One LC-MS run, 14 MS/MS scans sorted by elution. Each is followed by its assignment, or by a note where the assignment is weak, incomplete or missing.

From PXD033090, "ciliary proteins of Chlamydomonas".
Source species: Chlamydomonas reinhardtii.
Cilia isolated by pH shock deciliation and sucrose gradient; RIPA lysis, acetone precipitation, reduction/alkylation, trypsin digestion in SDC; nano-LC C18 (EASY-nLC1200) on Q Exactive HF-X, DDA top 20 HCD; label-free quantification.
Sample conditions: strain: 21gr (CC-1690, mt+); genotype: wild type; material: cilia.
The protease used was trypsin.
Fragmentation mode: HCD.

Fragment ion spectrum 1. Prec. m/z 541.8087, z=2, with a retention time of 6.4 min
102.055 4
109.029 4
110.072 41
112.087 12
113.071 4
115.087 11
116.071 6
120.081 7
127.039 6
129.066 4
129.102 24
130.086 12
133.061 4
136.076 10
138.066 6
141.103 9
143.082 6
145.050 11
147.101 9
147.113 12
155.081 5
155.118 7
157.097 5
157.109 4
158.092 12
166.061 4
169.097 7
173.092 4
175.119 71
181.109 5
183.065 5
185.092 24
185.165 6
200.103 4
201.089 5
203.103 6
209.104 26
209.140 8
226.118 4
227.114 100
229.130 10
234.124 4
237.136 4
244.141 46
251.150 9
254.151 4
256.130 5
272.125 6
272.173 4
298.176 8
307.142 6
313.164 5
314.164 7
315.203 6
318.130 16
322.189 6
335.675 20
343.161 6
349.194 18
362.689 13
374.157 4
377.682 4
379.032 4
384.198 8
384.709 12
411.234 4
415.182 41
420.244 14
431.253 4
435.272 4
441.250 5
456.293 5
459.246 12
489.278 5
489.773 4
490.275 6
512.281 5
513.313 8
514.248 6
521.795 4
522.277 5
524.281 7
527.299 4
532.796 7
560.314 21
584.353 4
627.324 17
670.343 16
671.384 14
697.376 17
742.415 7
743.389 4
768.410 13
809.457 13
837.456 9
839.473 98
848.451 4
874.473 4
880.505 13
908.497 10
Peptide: SRPASAGPIAR
Est. probability: 99%
Competing matches: none
Monoisotopic mass: 1081.5992 Da | Matched intensity: 45% | Species: Chlamydomonas reinhardtii
Ion assignments: b2-17 = 227.114, y9 = 839.473, y1 = 175.119, b2 = 244.141, b7 = 627.324, y7 = 671.384, y9^2 = 420.244, a10 = 880.505, b8^2 = 362.689, y1-17 = 158.092, immonium R-17 = 112.087, y2-17 = 229.130, b10 = 908.497, b9 = 837.456, internal PA-28 = 141.103, y5 = 513.313, internal PA = 169.097, prec-18^2 = 532.796, y8 = 742.415, b7^2 = 314.164, internal GP = 155.081, internal PAS = 256.130, y4 = 456.293, y6 = 584.353, y10-17^2 = 489.773, internal AG = 129.066, internal AGP = 226.118, y9-18^2 = 411.234, y1-18 = 157.109

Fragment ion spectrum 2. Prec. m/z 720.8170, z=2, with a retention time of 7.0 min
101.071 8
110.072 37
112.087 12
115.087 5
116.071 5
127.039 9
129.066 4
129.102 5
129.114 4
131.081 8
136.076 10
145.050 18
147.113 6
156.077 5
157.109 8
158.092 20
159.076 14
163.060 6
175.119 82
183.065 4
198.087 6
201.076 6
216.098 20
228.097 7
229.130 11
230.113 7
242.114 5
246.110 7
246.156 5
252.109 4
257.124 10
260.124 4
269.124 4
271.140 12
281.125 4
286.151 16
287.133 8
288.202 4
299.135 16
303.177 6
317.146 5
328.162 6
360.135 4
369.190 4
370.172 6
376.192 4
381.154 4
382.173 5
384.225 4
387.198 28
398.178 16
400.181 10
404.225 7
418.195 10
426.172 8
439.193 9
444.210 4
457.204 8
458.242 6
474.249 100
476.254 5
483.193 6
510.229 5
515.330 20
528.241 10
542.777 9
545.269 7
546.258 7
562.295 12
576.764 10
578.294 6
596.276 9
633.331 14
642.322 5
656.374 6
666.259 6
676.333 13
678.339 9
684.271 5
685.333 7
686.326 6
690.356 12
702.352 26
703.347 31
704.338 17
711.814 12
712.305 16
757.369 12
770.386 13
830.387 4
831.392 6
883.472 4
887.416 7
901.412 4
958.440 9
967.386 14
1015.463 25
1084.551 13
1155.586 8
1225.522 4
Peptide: SSNHGGGSPADPMAR
Est. probability: 99%
Competing matches: none
Monoisotopic mass: 1439.6212 Da | Matched intensity: 41% | Species: Chlamydomonas reinhardtii
Ion assignments: y4 = 474.249, y1 = 175.119, immonium H = 110.072, y11 = 1015.463, y1-17 = 158.092, prec-17^2 = 712.305, a4 = 398.178, internal GGSP = 299.135, b11 = 967.386, immonium R-17 = 112.087, y7 = 757.369, prec-18^2 = 711.814, y2-17 = 229.130, y12^2 = 576.764, y10 = 958.440, b4 = 426.172, y1-18 = 157.109, b5 = 483.193, b8-18 = 666.259, internal GSP = 242.114, y2 = 246.156, b8 = 684.271, y9 = 901.412, internal HGG = 252.109, immonium R = 129.114
Looks chimeric with: SAGAAGGSLHASASAAR (2+), giving b2 = 159.076, b3 = 216.098, b4 = 287.133, y4 = 404.225, y6 = 562.295, y7 = 633.331, y8 = 770.386, y9 = 883.472, y12 = 1084.551, y13 = 1155.586

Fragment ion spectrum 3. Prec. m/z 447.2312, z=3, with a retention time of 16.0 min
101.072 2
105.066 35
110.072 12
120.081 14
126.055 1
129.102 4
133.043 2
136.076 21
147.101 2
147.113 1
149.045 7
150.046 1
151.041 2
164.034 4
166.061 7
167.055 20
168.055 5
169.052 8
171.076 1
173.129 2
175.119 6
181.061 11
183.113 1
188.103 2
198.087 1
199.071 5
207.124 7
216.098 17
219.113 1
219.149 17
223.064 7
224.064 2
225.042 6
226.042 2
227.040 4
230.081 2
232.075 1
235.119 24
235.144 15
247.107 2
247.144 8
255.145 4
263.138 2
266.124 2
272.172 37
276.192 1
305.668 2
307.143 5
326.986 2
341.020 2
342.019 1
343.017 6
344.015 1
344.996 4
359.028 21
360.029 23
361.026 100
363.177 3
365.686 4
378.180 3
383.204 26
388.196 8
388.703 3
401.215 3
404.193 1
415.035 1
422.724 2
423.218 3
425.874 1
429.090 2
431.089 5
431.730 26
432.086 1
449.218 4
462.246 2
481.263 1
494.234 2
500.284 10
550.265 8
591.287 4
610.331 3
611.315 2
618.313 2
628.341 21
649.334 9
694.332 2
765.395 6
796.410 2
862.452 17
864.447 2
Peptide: SQYVPHQVEPR
Est. probability: 99%
Competing matches: none
Monoisotopic mass: 1338.6680 Da | Matched intensity: 35% | Species: Chlamydomonas reinhardtii
Ion assignments: y2 = 272.172, y6^2 = 383.204, y7^2 = 431.730, immonium Y = 136.076, y5 = 628.341, y7 = 862.452, b2 = 216.098, immonium H = 110.072, y4 = 500.284, y1 = 175.119, y6 = 765.395, b2-17 = 199.071, internal PHQVE = 591.287, y2-17 = 255.145, internal PHQ = 363.177, y7-17^2 = 423.218, y3 = 401.215, y5-18 = 610.331, y5-17 = 611.315, internal HQVE = 494.234, immonium Q = 101.072, y10-17^2 = 618.313, y5-18^2 = 305.668, y7-18^2 = 422.724, a2 = 188.103, internal VPHQ = 462.246, b6-18 = 694.332, b2-18 = 198.087, y8^2 = 481.263

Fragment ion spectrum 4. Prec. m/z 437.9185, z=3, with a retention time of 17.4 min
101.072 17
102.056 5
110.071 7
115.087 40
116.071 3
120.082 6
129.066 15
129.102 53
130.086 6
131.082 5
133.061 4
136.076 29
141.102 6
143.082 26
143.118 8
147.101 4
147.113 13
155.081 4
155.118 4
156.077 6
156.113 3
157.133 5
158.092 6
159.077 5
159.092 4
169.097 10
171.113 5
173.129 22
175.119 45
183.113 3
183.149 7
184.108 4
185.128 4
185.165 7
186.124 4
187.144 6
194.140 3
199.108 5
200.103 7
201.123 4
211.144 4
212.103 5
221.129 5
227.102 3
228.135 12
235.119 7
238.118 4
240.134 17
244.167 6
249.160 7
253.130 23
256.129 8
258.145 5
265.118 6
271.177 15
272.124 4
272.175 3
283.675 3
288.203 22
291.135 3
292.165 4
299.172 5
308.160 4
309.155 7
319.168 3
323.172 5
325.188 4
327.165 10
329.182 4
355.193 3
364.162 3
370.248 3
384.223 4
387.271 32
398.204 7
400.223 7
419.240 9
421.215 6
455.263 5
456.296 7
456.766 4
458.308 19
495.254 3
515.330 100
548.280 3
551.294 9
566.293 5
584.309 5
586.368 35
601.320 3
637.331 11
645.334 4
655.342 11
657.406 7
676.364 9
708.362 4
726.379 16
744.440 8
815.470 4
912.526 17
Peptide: AAEKPASAAGAVLR
Est. probability: 99%
Competing matches: none
Monoisotopic mass: 1310.7306 Da | Matched intensity: 60% | Species: Chlamydomonas reinhardtii
Ion assignments: y5 = 515.330, y1 = 175.119, a2 = 115.087, y6 = 586.368, y3 = 387.271, b2 = 143.082, y2 = 288.203, y4 = 458.308, internal AG-28 = 101.072, y10 = 912.526, b5-18^2 = 240.134, b8 = 726.379, y2-17 = 271.177, internal AG = 129.066, internal GAV = 228.135, b7 = 655.342, b7-18 = 637.331, internal PASA = 327.165, internal PA = 169.097, y8 = 744.440, internal AV-28 = 143.118, internal PAS = 256.129, internal PASAA = 398.204, b4 = 400.223, internal AAG = 200.103, y7 = 657.406, y1-17 = 158.092, internal PA-28 = 141.102, internal EK = 258.145, immonium E = 102.056, internal AGAV = 299.172, internal AS-28 = 131.082, internal AV = 171.113, internal AS = 159.077, internal KPAS = 384.223, b3 = 272.124, y10^2 = 456.766, internal AEK = 329.182, internal PAS-18 = 238.118, b8-18 = 708.362, y9 = 815.470, b7-18^2 = 319.168, y3-17 = 370.248, y3^2 = 194.140

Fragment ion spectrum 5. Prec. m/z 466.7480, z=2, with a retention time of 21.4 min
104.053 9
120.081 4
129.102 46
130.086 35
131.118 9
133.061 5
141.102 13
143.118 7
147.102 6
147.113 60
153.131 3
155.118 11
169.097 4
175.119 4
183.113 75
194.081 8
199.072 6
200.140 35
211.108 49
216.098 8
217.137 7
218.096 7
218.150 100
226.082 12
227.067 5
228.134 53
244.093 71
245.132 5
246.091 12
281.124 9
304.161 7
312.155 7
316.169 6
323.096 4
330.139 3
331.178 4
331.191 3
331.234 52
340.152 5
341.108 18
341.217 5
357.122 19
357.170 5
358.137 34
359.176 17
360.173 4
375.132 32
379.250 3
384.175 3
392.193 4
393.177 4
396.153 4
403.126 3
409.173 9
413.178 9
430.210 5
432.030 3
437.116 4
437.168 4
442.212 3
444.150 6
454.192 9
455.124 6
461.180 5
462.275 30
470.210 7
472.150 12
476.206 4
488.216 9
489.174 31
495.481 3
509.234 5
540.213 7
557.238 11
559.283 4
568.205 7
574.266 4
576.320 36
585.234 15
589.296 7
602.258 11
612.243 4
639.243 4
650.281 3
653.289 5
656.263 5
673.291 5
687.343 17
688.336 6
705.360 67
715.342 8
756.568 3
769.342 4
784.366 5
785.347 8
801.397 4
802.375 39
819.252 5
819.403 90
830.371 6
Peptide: LNENMLAK
Est. probability: 99%
Competing matches: none
Monoisotopic mass: 931.4797 Da | Matched intensity: 71% | Species: Chlamydomonas reinhardtii
Ion assignments: y2 = 218.150, y7 = 819.403, internal NE = 244.093, y6 = 705.360, y1 = 147.113, b2 = 228.134, y3 = 331.234, b2-17 = 211.108, y1-18 = 129.102, y7-17 = 802.375, y5 = 576.320, a2 = 200.140, y1-17 = 130.086, internal NEN = 358.137, internal ENM = 375.132, internal NENM = 489.174, y4 = 462.275, internal ENM-18 = 357.122, internal NML = 359.176, y6-18 = 687.343, b5-17 = 585.234, internal NE-18 = 226.082, internal NM = 246.091, b5 = 602.258, b4-17 = 454.192, internal ENML = 488.216, immonium M = 104.053, internal NE-28 = 216.098, b6 = 715.342, internal NM-28 = 218.096, internal ML-28 = 217.137, y6-17 = 688.336, internal MLA = 316.169, internal NMLA = 430.210, b3-17 = 340.152, internal ML = 245.132, y7-18 = 801.397, a5 = 574.266

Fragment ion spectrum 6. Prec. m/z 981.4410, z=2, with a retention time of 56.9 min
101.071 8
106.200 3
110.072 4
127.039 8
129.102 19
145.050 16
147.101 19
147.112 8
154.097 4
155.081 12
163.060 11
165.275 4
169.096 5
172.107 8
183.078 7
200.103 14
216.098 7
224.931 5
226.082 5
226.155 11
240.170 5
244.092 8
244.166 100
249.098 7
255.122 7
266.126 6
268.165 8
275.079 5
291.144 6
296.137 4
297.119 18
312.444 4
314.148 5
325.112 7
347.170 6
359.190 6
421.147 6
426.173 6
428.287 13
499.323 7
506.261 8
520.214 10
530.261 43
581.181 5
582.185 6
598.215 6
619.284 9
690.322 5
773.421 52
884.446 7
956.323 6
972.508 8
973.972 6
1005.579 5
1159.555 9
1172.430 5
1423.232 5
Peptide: QANEGDC[Carbamidomethyl]NTAQPGIFDPK
Est. probability: 90%
Competing matches: none
Monoisotopic mass: 1960.8585 Da | Matched intensity: 63% | Species: Chlamydomonas reinhardtii
Ion assignments: y2 = 244.166, y7 = 773.421, internal PGIFD = 530.261, y1-18 = 129.102, b3-17 = 297.119, b2 = 200.103, internal PG = 155.081, y2-18 = 226.155, a1 = 101.071, y1 = 147.112, y9 = 972.508, internal PGI = 268.165, internal NE = 244.092, y4 = 506.261, a2 = 172.107, internal NT = 216.098, b2-17 = 183.078, y8-17 = 884.446, y3 = 359.190, b6-17 = 598.215, internal C[Carbamidomethyl]N = 275.079, internal NE-18 = 226.082, b3 = 314.148, b11-17 = 1172.430, b3-18 = 296.137

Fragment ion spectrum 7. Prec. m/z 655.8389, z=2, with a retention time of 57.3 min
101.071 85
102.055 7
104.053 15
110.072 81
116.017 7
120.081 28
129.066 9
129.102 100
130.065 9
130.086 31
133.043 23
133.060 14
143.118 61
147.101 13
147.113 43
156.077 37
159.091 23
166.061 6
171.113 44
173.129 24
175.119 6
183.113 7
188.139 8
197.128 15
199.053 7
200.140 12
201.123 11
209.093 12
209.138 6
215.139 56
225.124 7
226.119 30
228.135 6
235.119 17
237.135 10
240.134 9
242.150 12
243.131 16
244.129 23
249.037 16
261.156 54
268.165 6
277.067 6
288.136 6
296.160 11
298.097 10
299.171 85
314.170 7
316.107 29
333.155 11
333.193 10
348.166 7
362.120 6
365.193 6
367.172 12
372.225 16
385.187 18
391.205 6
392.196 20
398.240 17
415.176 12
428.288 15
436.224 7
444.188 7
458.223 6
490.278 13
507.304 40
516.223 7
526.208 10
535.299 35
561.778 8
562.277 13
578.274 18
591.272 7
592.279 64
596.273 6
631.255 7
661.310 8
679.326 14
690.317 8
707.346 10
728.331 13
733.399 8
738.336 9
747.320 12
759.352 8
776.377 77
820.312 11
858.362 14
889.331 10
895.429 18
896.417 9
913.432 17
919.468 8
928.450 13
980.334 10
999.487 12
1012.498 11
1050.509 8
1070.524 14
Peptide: GLQVHPTWMNK
Est. probability: 99%
Competing matches: none
Monoisotopic mass: 1309.6601 Da | Matched intensity: 52%
Ion assignments: y1-18 = 129.102, b3 = 299.171, immonium Q = 101.071, immonium H = 110.072, y6 = 776.377, a2 = 143.118, y2 = 261.156, b2 = 171.113, y1 = 147.113, a5 = 507.304, b5 = 535.299, y1-17 = 130.086, y2-17 = 244.129, immonium W = 159.091, y3 = 392.196, y4 = 578.274, internal PTW = 385.187, y7-18 = 895.429, y7 = 913.432, b4 = 398.240, immonium M = 104.053, y5 = 679.326, y8 = 1012.498, y6-17 = 759.352, y5-18 = 661.310, b7 = 733.399, y9-18^2 = 561.778, b9 = 1050.509, internal QVH = 365.193

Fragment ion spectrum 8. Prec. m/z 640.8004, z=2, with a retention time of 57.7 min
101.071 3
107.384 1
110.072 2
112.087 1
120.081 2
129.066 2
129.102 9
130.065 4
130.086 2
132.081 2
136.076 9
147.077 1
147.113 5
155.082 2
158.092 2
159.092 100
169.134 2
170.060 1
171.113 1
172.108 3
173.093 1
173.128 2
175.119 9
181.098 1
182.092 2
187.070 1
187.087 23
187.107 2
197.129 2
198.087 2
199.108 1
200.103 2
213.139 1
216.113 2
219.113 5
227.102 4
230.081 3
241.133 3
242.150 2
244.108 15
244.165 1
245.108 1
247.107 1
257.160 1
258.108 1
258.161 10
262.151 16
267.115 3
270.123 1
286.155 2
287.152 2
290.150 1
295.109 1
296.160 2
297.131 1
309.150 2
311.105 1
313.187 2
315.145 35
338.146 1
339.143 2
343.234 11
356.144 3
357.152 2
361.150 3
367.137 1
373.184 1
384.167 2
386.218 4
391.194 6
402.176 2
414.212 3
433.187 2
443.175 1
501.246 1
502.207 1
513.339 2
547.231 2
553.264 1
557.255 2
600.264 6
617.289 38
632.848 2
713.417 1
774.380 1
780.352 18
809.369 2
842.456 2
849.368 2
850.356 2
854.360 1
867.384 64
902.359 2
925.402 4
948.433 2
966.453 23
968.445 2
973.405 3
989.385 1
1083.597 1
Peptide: AGWVSYPEESR
Est. probability: 99%
Competing matches: none
Monoisotopic mass: 1279.5833 Da | Matched intensity: 70% | Species: Chlamydomonas reinhardtii
Ion assignments: immonium W = 159.092, y7 = 867.384, y5 = 617.289, b3 = 315.145, y8 = 966.453, y6 = 780.352, y2 = 262.151, internal GW = 244.108, internal WV-28 = 258.161, immonium Y = 136.076, y1 = 175.119, y5-17 = 600.264, y3 = 391.194, a4 = 386.218, internal PE = 227.102, b4 = 414.212, internal PEE = 356.144, a2 = 101.071, internal GW-28 = 216.113, y7-17 = 850.356, internal WV = 286.155, y1-17 = 158.092, y7-18 = 849.368, b2 = 129.066, a3 = 287.152, internal VS = 187.107, y5^2 = 309.150, internal PE-28 = 199.108, b5 = 501.246, internal PEES = 443.175, immonium R-17 = 112.087, y3-18 = 373.184

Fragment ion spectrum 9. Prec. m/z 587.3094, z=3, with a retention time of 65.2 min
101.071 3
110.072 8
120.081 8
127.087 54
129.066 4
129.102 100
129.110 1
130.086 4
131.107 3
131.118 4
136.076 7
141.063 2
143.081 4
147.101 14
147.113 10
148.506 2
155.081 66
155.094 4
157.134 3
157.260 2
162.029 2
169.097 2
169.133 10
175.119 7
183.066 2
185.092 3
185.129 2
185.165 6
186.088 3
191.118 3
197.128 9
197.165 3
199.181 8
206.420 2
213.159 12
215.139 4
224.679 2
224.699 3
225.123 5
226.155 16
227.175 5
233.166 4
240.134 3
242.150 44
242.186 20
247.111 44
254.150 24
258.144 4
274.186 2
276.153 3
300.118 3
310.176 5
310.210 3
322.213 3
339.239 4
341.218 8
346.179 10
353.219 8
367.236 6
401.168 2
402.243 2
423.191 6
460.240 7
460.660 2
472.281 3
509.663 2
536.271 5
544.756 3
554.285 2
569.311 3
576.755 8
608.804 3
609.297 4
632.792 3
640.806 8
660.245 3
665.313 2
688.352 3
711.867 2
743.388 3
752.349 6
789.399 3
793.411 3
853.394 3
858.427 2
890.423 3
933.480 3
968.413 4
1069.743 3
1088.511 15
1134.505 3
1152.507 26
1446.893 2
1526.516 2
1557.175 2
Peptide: GPVILKPSDTSELM[Oxidation]EK
Est. probability: 99%
Competing matches: none
Monoisotopic mass: 1758.9074 Da | Matched intensity: 52% | Species: Chlamydomonas reinhardtii
Ion assignments: y1-18 = 129.102, b2 = 155.081, a2 = 127.087, y10 = 1152.507, b3 = 254.150, a3 = 226.155, y10-64 = 1088.511, y1 = 147.113, y10^2 = 576.755, y11^2 = 640.806, b4 = 367.236, y6 = 752.349, y3 = 423.191, y4 = 536.271, y1-17 = 130.086, a4 = 339.239, y2-18 = 258.144, y8 = 968.413, y12-18^2 = 688.352, y7 = 853.394, y11-64^2 = 608.804, internal PSD = 300.118, y7-64 = 789.399, y10-64^2 = 544.756, y10-18 = 1134.505, internal PVI = 310.210, y2 = 276.153, internal PSDT = 401.168, y5 = 665.313

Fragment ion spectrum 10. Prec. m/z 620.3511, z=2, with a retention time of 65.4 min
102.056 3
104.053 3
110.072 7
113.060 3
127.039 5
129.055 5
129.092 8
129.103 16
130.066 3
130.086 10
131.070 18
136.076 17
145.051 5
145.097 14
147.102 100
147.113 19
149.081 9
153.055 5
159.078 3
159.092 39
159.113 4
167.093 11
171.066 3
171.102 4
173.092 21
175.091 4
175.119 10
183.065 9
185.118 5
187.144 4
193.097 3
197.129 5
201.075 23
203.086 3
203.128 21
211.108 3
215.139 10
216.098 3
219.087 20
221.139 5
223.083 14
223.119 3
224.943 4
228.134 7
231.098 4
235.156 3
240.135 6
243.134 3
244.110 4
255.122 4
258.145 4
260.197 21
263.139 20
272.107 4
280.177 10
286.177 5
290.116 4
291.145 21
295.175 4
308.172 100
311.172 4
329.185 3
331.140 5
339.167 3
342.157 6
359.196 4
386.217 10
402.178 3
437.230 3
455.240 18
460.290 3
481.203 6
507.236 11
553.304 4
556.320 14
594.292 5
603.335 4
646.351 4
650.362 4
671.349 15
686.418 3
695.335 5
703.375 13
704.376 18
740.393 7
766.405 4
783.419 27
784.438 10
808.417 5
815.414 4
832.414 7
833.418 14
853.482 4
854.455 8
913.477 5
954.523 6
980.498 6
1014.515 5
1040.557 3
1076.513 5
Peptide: TALTLHEVDIK
Est. probability: 90%
Competing matches: none
Monoisotopic mass: 1238.6871 Da | Matched intensity: 15% | Species: Chlamydomonas reinhardtii
Ion assignments: y2 = 260.197, b2 = 173.092, y1 = 147.113, y1-18 = 129.103, a2 = 145.097, y1-17 = 130.086, y6 = 740.393, immonium H = 110.072, b9 = 980.498, y8 = 954.523, b3 = 286.177, y5 = 603.335, b7 = 766.405, y7 = 853.482, immonium E = 102.056
Looks chimeric with: YGWEGGEVSVR (2+), giving y1 = 175.119, y4 = 460.290, y6 = 646.351, y7 = 703.375, y8 = 832.414

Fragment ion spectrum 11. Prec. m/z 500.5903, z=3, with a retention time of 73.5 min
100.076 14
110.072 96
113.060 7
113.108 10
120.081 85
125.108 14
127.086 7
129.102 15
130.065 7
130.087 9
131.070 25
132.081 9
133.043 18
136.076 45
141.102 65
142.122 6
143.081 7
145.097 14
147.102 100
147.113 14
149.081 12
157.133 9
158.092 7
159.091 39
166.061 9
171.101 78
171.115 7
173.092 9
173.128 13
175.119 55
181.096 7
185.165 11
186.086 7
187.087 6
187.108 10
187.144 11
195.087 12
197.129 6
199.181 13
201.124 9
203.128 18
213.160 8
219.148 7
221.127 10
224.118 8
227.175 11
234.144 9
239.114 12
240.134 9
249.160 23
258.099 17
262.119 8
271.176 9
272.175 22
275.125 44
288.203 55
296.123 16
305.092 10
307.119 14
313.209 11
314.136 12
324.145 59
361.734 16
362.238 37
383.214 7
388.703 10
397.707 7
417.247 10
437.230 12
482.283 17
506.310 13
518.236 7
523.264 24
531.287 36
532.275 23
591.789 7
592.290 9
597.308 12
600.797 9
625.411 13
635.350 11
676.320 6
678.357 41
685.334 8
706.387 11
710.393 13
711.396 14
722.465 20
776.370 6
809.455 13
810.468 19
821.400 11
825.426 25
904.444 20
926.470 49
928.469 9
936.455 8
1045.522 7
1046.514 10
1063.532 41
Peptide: IWHHTFFNELR
Est. probability: 99%
Competing matches: none
Monoisotopic mass: 1498.7470 Da | Matched intensity: 35% | Species: Chlamydomonas reinhardtii
Ion assignments: immonium H = 110.072, immonium F = 120.081, y1 = 175.119, y2 = 288.203, y7 = 926.470, y5 = 678.357, y8 = 1063.532, immonium W = 159.091, y4 = 531.287, y6 = 825.426, y8-18^2 = 523.264, y8^2 = 532.275, a2 = 272.175, b3 = 437.230, y3 = 417.247, y8-17 = 1046.514, y9-17^2 = 592.290, y2-17 = 271.176, y9^2 = 600.797, y1-17 = 158.092, y9-18^2 = 591.789, y8-18 = 1045.522

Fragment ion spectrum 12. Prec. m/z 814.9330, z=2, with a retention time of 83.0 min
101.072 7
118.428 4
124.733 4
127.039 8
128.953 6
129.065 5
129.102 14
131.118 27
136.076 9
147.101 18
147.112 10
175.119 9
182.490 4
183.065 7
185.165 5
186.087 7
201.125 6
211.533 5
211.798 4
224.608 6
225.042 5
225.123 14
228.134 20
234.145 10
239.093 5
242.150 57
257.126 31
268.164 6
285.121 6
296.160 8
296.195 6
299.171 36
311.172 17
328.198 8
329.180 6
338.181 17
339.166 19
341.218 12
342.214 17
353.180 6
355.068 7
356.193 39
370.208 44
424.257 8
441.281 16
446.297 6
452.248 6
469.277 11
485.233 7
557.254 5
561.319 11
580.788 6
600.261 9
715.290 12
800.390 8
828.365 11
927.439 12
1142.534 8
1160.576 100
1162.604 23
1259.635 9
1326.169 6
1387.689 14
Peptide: IQGAVPSSNVDDLVSK
Est. probability: 99%
Competing matches: none
Monoisotopic mass: 1627.8417 Da | Matched intensity: 59% | Species: Chlamydomonas reinhardtii
Ion assignments: y11 = 1160.576, b2 = 242.150, b4 = 370.208, internal QGAV = 356.193, b3 = 299.171, internal QGA = 257.126, internal GAV = 228.134, a4 = 342.214, a5 = 441.281, b2-17 = 225.123, y1-18 = 129.102, y14 = 1387.689, b5 = 469.277, y5 = 561.319, y1 = 147.112, y2 = 234.145, internal PSSNVD = 600.261, y12 = 1259.635, immonium Q = 101.072, internal PSSNV = 485.233, y11^2 = 580.788, b4-17 = 353.180, internal AVP = 268.164, y4 = 446.297, b5-17 = 452.248

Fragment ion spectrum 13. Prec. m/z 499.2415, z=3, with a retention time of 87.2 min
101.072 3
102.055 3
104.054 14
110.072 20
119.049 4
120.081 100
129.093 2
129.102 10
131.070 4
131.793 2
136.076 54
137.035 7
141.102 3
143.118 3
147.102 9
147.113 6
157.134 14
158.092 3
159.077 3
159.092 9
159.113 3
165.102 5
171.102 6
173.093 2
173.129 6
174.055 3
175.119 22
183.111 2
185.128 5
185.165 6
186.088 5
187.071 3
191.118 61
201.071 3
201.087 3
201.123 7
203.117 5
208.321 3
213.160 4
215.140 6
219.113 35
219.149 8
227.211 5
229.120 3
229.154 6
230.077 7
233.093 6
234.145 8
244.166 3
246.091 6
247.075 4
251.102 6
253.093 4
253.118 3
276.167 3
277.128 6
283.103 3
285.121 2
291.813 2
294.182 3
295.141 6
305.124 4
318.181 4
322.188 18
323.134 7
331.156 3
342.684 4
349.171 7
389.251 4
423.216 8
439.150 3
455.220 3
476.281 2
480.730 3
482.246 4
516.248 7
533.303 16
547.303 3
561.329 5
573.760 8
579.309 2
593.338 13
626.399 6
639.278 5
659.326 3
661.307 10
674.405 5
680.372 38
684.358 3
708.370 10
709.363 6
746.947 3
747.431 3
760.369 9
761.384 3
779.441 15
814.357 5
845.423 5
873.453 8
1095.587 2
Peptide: YDGGMVLVSHDFR
Est. probability: 80%
Competing matches: anything else - 20%
Ion assignments: immonium F = 120.081, immonium Y = 136.076, y3^2 = 219.113, y1 = 175.119, immonium H = 110.072, y2 = 322.188, immonium M = 104.054, y5 = 661.307, y6 = 760.369, y7 = 873.453, internal DGG = 230.077, a2 = 251.102, internal GGM = 246.091, y1-17 = 158.092, y5^2 = 331.156

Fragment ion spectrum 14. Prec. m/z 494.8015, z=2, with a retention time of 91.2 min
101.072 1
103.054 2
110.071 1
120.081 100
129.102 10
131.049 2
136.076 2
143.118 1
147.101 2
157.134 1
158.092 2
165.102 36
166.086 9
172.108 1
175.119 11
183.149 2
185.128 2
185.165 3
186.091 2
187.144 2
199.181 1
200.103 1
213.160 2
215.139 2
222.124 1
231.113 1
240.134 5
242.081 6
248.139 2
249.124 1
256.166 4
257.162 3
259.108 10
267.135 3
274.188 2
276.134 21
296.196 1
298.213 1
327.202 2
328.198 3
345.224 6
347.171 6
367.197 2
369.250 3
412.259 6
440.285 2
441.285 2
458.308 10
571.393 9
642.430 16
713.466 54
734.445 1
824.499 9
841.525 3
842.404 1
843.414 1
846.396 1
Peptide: FQAALLAVR
Est. probability: 99%
Competing matches: none
Monoisotopic mass: 987.5866 Da | Matched intensity: 72% | Species: Chlamydomonas reinhardtii
Ion assignments: immonium F = 120.081, y7 = 713.466, b2 = 276.134, y6 = 642.430, y1 = 175.119, b2-17 = 259.108, y4 = 458.308, y8-17 = 824.499, y5 = 571.393, y3 = 345.224, b3 = 347.171, internal AAL = 256.166, internal AALL = 369.250, y8 = 841.525, y3-17 = 328.198, y2-17 = 257.162, y4-17 = 441.285, y2 = 274.188, y1-17 = 158.092, a2 = 248.139, internal AL = 185.128, internal ALL = 298.213, internal AL-28 = 157.134, internal QA-28 = 172.108, internal QA = 200.103, immonium Q = 101.072